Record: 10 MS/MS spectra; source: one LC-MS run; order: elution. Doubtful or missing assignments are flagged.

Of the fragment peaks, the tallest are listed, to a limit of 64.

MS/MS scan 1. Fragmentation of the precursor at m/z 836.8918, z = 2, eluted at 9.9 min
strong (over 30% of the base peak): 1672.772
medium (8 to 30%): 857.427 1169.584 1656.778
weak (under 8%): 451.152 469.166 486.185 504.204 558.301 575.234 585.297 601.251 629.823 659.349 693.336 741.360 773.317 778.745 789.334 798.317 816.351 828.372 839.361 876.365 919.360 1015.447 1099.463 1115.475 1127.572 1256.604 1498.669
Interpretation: SSNGASPNTPTTPQSAR (90%)
Identified fragments: 486.185 b6-H2O | 504.204 b6 | 558.301 y5 | 585.297 y11^2 | 601.251 b7 | 659.349 y6 | 741.360 y15-NH3^2 | 816.351 b9 | 828.372 precursor-NH3^2 | 1115.475 b12 | 1169.584 y11 | 1256.604 y12 | 1498.669 b16 | 1672.772 precursor

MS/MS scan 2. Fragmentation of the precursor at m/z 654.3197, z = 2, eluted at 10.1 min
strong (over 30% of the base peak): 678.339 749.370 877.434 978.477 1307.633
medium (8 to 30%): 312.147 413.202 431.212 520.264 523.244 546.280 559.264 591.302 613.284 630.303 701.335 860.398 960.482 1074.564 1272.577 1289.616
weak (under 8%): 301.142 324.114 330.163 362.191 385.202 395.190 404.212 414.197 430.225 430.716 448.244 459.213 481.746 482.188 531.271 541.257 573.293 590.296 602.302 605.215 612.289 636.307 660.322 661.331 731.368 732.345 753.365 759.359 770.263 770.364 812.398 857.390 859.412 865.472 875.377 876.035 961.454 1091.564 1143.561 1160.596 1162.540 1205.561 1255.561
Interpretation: ESITQASASANTK (99%)
Identified fragments: 312.147 b3-H2O | 330.163 b3 | 413.202 b4-H2O | 430.225 y9-H2O^2 | 430.716 y9-NH3^2 | 431.212 b4 | 520.264 y5 | 531.271 a5 | 541.257 b5-H2O | 546.280 y11^2 | 559.264 b5 | 573.293 y6-H2O | 591.302 y6 | 612.289 b6-H2O | 613.284 b6-NH3 | 630.303 b6 | 660.322 y7-H2O | 678.339 y7 | 731.368 y8-H2O | 732.345 y8-NH3 | 749.370 y8 | 770.364 b8-H2O | 857.390 b9-H2O | 859.412 y9-H2O | 860.398 y9-NH3 | 877.434 y9 | 960.482 y10-H2O | 961.454 y10-NH3 | 978.477 y10 | 1074.564 y11-NH3 | 1091.564 y11 | 1160.596 y12-H2O | 1307.633 precursor

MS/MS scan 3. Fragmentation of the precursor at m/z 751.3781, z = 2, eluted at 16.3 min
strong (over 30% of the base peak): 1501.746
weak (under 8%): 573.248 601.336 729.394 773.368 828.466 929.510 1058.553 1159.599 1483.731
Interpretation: PGSTTETVQAAVNAR (90%)
Identified fragments: 573.248 b6 | 601.336 y6 | 729.394 y7 | 773.368 b8 | 828.466 y8 | 929.510 y9 | 1058.553 y10 | 1159.599 y11 | 1501.746 precursor

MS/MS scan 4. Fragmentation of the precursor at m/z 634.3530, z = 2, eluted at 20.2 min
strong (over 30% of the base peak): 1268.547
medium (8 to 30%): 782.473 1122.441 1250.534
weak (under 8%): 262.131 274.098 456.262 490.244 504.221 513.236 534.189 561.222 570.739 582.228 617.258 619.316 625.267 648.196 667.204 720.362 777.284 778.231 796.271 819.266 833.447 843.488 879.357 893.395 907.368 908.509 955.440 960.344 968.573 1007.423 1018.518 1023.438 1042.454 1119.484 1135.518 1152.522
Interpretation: NGQSVPVPIAASK (50%); else other (50%)
Identified fragments: 782.473 y8 | 968.573 y10

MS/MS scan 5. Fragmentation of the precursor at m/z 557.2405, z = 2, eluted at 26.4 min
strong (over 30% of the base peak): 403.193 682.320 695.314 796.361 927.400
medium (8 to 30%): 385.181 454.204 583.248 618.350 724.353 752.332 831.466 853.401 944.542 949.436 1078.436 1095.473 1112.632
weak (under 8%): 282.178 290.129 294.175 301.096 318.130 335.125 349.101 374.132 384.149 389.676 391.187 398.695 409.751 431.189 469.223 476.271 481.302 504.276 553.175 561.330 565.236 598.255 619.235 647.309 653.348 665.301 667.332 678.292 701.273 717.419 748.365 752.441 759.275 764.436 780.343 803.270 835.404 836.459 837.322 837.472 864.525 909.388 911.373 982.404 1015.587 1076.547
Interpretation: WMTPEMYR (99%)
Identified fragments: 290.129 a2 | 318.130 b2 | 389.676 y6-H2O^2 | 391.187 a3 | 469.223 y3 | 598.255 y4 | 678.292 y5-NH3 | 695.314 y5 | 796.361 y6 | 909.388 y7-H2O | 927.400 y7

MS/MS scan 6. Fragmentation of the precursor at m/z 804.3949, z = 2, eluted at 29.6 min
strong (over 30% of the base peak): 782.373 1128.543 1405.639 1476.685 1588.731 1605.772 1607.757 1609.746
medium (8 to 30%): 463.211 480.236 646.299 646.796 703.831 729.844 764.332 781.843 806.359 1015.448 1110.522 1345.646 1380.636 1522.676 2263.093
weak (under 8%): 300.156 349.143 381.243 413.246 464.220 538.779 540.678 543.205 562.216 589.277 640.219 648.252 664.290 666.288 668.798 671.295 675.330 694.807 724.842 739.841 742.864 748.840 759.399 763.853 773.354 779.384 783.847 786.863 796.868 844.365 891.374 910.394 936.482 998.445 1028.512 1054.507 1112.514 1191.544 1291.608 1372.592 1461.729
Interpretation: NAIGAHGGSYSIYNAL (55%); else other (45%)
Identified fragments: 300.156 y3-NH3 | 463.211 y4-NH3 | 480.236 y4 | 646.299 b13^2 | 646.796 y13-NH3^2 | 694.807 b14-NH3^2 | 729.844 b15-H2O^2 | 910.394 b10-H2O | 998.445 b11-NH3 | 1015.448 b11 | 1110.522 b12-H2O | 1128.543 b12 | 1291.608 b13 | 1405.639 b14 | 1476.685 b15

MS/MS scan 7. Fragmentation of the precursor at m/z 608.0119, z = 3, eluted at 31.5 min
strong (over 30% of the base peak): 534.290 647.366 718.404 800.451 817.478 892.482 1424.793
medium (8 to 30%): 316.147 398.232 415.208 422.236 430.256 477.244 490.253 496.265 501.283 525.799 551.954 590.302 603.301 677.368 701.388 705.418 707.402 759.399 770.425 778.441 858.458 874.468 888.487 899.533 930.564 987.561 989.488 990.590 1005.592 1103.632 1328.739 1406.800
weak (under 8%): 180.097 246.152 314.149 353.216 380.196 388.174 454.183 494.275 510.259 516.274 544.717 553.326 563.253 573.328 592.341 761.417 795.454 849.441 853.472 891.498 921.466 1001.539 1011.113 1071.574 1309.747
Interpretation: AVINPPQATIVAIGTTQK (90%)
Identified fragments: 180.097 y3-NH3^2 | 398.232 b4 | 422.236 int. INPP | 516.274 y5-H2O | 534.290 y5 | 592.341 b6 | 647.366 y6 | 701.388 y7-NH3 | 718.404 y7 | 761.417 y15-NH3^2 | 800.451 y8-NH3 | 817.478 y8 | 874.468 b9-H2O | 892.482 b9 | 930.564 y9 | 987.561 b10-H2O | 1005.592 b10 | 1309.747 y13-H2O | 1328.739 b14-NH3 | 1406.800 y14-H2O | 1424.793 y14

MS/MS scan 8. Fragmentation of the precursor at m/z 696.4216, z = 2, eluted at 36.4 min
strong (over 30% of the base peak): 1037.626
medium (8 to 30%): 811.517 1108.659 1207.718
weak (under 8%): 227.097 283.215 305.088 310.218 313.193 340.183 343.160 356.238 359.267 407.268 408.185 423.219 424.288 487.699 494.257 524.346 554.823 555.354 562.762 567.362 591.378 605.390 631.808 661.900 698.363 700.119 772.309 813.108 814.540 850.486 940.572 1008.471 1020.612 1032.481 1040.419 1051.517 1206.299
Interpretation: ALVAPEPVLILEK (90%)
Identified fragments: 811.517 y7 | 940.572 y8 | 1020.612 y9-NH3 | 1037.626 y9 | 1108.659 y10 | 1207.718 y11

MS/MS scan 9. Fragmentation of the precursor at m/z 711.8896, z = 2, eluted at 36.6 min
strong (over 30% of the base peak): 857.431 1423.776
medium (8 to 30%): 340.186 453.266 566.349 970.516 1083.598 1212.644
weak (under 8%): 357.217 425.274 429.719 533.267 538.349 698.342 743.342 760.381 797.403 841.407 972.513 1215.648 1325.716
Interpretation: PLELLPVEDIER (99%)
Identified fragments: 340.186 b3 | 425.274 a4 | 453.266 b4 | 566.349 b5 | 743.342 y6-NH3 | 760.381 y6 | 857.431 y7 | 970.516 y8 | 1083.598 y9 | 1212.644 y10 | 1325.716 y11

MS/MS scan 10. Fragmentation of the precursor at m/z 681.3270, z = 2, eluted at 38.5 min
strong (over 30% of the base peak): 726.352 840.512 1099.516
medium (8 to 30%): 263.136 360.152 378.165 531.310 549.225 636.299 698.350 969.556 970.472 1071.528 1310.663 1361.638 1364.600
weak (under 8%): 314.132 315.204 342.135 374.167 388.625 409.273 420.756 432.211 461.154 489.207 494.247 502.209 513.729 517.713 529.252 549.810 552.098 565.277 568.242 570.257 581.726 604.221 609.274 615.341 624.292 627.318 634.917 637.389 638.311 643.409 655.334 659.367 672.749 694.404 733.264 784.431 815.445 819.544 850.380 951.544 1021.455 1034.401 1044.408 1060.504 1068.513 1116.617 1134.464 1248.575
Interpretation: HFIGDGVPFEPF (65%); else other (35%)
Identified fragments: 263.136 y2 | 374.167 y3-H2O | 570.257 b5 | 609.274 b6-H2O | 636.299 y5 | 726.352 b7 | 970.472 b9 | 1099.516 b10 | 1361.638 precursor

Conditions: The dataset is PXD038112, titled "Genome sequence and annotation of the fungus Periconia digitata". Biological source: Periconia digitata. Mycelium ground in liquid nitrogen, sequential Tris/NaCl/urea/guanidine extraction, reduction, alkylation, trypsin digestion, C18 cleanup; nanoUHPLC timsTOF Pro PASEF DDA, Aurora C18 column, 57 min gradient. Experimental condition: strain: Y3 (CNCM I-4278); material: mycelium. Digestion protease: trypsin. MS/MS acquired on timsTOF Pro.